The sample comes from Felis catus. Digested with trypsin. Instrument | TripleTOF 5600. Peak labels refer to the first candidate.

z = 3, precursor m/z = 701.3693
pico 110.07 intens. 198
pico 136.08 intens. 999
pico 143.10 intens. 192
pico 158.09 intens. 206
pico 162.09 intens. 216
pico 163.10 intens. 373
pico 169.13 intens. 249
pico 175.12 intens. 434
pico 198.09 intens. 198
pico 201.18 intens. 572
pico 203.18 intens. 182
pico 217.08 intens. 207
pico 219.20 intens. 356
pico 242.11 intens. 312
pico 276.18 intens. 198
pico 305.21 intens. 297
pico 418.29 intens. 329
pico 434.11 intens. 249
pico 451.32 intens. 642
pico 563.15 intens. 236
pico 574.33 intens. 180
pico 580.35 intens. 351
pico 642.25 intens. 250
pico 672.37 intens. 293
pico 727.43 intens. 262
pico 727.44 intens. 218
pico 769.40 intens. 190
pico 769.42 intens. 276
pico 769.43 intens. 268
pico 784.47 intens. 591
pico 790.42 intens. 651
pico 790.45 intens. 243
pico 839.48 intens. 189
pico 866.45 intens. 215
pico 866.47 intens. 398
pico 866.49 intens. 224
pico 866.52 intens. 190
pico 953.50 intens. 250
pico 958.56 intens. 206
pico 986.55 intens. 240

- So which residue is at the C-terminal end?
  R, arginine.

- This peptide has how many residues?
  Residues: 17.

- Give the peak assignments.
  y1 (175.12); y6 (672.37); y7 (769.42); y8 (866.47); y9 (953.50); b1 (418.29); b5 (790.42); b7 (986.55); y1-NH3 (158.09); y15-H2O²⁺ (769.40); immonium Y (136.08); tag ion (305.21)

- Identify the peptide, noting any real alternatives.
  [+304.2054]-LEEGGPVYSPPPEATVR
Confidence: high

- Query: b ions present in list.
  b1, b5 and b7.

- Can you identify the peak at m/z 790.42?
  The ion at m/z 790.42 is b5, corresponding to the first 5 residues (LEEGG), charge 1+.